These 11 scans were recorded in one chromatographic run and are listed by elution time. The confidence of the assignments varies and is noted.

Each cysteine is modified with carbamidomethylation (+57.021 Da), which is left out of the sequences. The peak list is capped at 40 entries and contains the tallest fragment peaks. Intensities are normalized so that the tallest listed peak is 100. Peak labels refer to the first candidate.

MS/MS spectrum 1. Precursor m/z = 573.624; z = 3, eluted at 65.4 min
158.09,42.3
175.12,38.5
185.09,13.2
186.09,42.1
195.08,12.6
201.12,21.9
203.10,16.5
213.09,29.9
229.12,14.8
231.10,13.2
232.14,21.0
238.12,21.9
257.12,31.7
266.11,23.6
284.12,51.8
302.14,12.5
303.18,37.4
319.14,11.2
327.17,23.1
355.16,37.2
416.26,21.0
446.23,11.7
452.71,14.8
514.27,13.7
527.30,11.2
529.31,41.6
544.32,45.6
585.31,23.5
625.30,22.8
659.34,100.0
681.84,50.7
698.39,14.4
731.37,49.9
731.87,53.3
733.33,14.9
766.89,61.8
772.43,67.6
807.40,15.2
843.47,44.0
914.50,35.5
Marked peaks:
* 158.09 = y1-NH3
* 175.12 = y1
* 232.14 = y2
* 514.27 = b5
* 527.30 = y5-NH3
* 544.32 = y5
* 585.31 = b6
Possible sequences:
1. RQGTAAM(ox)SLDAGPKSGR (possible)
Neutral mass: 1717.850 Da

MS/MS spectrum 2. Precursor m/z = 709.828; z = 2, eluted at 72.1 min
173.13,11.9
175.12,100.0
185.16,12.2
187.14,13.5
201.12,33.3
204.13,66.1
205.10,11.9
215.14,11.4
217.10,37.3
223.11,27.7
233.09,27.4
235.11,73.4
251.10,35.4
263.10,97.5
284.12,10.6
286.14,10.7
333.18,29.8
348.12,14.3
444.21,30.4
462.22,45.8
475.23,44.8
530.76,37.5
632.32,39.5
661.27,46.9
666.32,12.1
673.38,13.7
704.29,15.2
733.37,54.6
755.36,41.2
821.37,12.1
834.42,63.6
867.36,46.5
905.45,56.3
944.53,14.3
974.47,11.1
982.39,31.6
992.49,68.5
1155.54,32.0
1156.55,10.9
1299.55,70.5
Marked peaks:
* 204.13 = y2
* 223.11 = YS-CO internal
* 233.09 = YS-H2O internal
* 235.11 = a2
* 251.10 = YS internal
* 263.10 = b2
* 333.18 = y3
* 444.21 = y4-H2O
* 462.22 = y4
* 632.32 = y6
* 733.37 = y7
* 834.42 = y8
* 905.45 = y9
* 974.47 = y10-H2O
* 992.49 = y10
* 1155.54 = y11
Possible sequences:
1. FDYSATTGIEEGK as its M+1 isotope (confident)
Neutral mass: 1417.641 Da (M+1 peak)

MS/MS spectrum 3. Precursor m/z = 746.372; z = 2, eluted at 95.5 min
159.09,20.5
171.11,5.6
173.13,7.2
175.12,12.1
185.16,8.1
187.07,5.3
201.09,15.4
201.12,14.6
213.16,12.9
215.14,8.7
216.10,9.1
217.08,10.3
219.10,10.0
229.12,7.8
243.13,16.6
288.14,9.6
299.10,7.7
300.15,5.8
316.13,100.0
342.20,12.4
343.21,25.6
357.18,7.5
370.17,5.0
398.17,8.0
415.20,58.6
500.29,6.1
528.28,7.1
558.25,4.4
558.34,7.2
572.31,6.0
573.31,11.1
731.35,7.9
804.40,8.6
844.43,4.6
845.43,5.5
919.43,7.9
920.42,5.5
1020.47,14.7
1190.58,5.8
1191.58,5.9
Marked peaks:
* 175.12 = y1
* 187.07 = b2
* 300.15 = b3
* 357.18 = b4
* 558.34 = y5
* 804.40 = y7
* 919.43 = y8
* 1020.47 = y9
* 1190.58 = y11
* 1191.58 = y11 isotope
Possible sequences:
1. ADLGLTDMDLAQAR as its M+2 isotope (probable)
Neutral mass: 1490.729 Da (M+2 peak)

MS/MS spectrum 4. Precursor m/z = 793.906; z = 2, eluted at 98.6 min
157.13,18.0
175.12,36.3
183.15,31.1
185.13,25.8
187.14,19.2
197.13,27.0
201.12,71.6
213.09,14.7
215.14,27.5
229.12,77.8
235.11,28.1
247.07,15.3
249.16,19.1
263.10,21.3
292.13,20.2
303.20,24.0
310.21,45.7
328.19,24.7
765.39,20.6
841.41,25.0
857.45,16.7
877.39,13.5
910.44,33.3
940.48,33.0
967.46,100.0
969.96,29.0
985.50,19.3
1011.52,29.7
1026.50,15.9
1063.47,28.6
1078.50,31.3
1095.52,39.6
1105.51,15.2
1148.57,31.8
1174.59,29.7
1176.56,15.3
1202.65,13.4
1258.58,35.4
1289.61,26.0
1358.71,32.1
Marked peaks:
* 175.12 = y1
* 187.14 = a2
* 197.13 = b2-H2O
* 215.14 = b2
* 310.21 = b3-H2O
* 910.44 = y7
* 967.46 = y8
* 1078.50 = y9-NH3
* 1095.52 = y9
* 1176.56 = b10-NH3
* 1258.58 = y10
Possible sequences:
1. LTLYQGPYEQFAR as its M+1 isotope (confident)
Neutral mass: 1585.797 Da (M+1 peak)

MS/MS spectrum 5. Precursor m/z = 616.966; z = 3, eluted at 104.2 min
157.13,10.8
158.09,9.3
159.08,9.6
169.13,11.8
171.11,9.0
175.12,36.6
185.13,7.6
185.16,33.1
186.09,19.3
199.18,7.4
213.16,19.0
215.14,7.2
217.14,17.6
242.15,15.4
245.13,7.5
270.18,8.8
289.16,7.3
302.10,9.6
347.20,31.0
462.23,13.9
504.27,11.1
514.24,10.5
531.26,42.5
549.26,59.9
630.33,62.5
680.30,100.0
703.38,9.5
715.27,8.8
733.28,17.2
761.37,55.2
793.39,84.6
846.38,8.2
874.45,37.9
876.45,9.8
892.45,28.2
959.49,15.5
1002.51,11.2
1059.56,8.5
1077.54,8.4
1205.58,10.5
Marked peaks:
* 158.09 = y1-NH3
* 159.08 = b2
* 175.12 = y1
* 289.16 = y2
* 302.10 = ADD internal
* 514.24 = y4-NH3
* 531.26 = y4
* 630.33 = y5
* 715.27 = b8-H2O
* 733.28 = b8
* 761.37 = y6
* 874.45 = y7
* 1002.51 = y8
Possible sequences:
1. TGMAADDALQLMVNQNR as its M+1 isotope (confident)
Neutral mass: 1847.876 Da (M+1 peak)

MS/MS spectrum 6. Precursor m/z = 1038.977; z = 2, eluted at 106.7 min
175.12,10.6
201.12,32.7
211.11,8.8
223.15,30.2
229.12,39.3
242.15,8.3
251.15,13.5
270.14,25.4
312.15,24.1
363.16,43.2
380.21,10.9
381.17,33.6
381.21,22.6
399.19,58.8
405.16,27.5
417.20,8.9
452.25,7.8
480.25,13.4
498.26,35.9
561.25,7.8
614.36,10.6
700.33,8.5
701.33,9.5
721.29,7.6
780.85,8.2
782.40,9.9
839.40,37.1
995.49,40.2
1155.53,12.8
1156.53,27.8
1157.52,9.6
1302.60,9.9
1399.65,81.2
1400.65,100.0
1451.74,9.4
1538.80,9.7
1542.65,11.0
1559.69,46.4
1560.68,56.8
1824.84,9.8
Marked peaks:
* 201.12 = a2
* 211.11 = b2-H2O
* 229.12 = b2
* 242.15 = QL internal
* 312.15 = b3-H2O
* 381.21 = y3
* 399.19 = b4-H2O
* 405.16 = CPF internal
* 417.20 = b4
* 498.26 = y9++
* 561.25 = PFCGV internal
* 700.33 = y12++
* 839.40 = y7
* 995.49 = y9
* 1155.53 = y10
* 1156.53 = y10 isotope
* 1302.60 = y11
* 1399.65 = y12
* 1400.65 = y12 isotope
* 1542.65 = y13-NH3
* 1559.69 = y13
* 1560.68 = y13 isotope
Possible sequences:
1. EVTSVCPFCGVGCQLSFK as its M+2 isotope (confident)
Neutral mass: 2075.939 Da (M+2 peak)

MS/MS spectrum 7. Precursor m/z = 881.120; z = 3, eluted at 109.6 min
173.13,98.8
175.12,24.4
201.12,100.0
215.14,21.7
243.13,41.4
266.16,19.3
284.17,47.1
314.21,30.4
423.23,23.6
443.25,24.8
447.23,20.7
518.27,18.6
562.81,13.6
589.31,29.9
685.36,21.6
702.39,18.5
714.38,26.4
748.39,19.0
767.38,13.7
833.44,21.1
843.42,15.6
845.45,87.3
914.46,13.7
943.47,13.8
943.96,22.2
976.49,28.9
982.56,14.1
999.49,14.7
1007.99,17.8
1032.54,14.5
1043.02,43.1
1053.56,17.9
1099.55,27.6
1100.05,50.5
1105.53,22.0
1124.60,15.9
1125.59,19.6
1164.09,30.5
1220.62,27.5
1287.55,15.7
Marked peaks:
* 173.13 = a2
* 201.12 = b2
* 215.14 = LE-CO internal
* 243.13 = LE internal
* 266.16 = y2-H2O
* 284.17 = y2
* 314.21 = b3
* 443.25 = b4
* 447.23 = y3
* 518.27 = y4
* 589.31 = y5
* 685.36 = y6-NH3
* 702.39 = y6
* 833.44 = y7
* 943.47 = y17++
* 943.96 = y17++ isotope
* 982.56 = b9
* 1032.54 = y9
* 1043.02 = y19++
* 1099.55 = y20++
* 1100.05 = y20++ isotope
* 1164.09 = y21++
* 1220.62 = y22++
Possible sequences:
1. SLLELAQARPEDLGDAQMLAAYHK as its M+1 isotope (confident)
Neutral mass: 2640.338 Da (M+1 peak)

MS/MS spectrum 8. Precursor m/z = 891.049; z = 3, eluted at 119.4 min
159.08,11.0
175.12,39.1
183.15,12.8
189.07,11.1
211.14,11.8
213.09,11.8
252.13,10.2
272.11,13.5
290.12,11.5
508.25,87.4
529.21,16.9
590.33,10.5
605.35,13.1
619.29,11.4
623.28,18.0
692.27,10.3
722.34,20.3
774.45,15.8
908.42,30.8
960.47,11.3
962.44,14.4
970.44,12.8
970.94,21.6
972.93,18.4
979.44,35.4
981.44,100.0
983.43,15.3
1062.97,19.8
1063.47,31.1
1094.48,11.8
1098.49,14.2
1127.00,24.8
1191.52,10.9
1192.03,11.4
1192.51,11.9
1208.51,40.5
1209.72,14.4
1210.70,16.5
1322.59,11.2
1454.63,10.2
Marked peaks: no ion series assigned
Possible sequences: none found
Neutral mass: 2670.125 Da

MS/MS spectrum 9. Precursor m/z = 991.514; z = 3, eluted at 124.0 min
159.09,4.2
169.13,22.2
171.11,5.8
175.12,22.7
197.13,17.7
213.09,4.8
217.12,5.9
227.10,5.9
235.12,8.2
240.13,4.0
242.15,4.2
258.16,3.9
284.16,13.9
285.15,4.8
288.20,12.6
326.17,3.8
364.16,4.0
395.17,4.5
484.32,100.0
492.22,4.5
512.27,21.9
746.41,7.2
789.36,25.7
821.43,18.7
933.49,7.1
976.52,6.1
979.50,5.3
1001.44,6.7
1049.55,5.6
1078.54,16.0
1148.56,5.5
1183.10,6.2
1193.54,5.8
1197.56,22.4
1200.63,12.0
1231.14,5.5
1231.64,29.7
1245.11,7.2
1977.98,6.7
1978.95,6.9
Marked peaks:
* 169.13 = a2
* 175.12 = y1
* 197.13 = b2
* 213.09 = DP internal
* 235.12 = PH internal
* 242.15 = QL internal
* 284.16 = b3
* 326.17 = LDP internal
* 364.16 = PHE internal
* 484.32 = y4
* 492.22 = PHEQ internal
* 512.27 = b5
* 746.41 = y6
* 821.43 = b16-H2O++
* 976.52 = y8
* 1049.55 = y19++
* 1200.63 = y10
* 1231.14 = y22++
* 1245.11 = b23++
Possible sequences:
1. PVSLDPHEQLSGGTLQLSHMVFDPLVR (probable)
Neutral mass: 2971.520 Da

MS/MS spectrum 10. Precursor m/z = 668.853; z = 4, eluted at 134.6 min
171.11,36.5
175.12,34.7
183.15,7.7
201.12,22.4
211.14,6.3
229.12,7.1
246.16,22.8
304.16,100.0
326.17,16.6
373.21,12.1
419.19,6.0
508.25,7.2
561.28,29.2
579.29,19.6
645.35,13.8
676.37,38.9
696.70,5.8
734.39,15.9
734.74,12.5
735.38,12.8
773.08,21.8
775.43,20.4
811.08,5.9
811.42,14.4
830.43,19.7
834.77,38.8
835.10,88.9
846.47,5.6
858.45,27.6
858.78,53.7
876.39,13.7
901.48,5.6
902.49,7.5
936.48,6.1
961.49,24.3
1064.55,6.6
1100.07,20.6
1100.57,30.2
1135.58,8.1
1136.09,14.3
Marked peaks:
* 171.11 = b2
* 175.12 = y1
* 304.16 = y2
* 419.19 = y3
* 645.35 = y5
* 696.70 = y19+++
* 811.08 = y22+++
* 811.42 = y22+++ isotope
* 830.43 = y7
* 834.77 = y23+++
* 835.10 = y23+++ isotope
* 858.45 = y24+++
* 858.78 = y24+++ isotope
* 901.48 = y8
Possible sequences:
1. VAADDILRPGTEEVLVAAGQLIDER with a sodium ion in place of a proton (+21.982 Da) (unlocalised) (possible)
Neutral mass: 2671.383 Da

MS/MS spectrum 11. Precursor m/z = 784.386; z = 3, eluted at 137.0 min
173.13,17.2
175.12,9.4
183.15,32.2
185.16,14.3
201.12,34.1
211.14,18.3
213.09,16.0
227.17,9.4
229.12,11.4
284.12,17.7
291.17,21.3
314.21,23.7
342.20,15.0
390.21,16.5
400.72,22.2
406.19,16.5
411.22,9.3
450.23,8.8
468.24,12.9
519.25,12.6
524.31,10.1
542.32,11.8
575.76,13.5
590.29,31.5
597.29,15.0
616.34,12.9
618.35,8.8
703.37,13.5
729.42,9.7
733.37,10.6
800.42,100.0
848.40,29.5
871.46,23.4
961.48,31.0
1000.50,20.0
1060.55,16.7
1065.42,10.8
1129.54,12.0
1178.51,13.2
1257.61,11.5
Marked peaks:
* 284.12 = b3
* 291.17 = y3
* 406.19 = y4
* 618.35 = y6
* 733.37 = y7
* 848.40 = y8
* 961.48 = y9
* 1060.55 = y10
* 1065.42 = b12
* 1178.51 = b13
Possible sequences:
1. APDAGLMGDGTGILVIDDLVDSGK with a sodium ion in place of a proton (+21.982 Da); the site is not settled (possible)
Neutral mass: 2350.136 Da

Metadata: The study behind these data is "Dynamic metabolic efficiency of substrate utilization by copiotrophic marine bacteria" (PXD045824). Species in the dataset: Alteromonas macleodii and Ruegeria pomeroyi DSS-3. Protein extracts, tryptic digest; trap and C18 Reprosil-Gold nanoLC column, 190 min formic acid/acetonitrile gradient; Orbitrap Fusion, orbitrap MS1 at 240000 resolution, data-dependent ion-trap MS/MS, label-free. Experimental condition: strain: DSS-3; material: cells; medium: acetate. Protease for the digest: trypsin. Run on Orbitrap Fusion.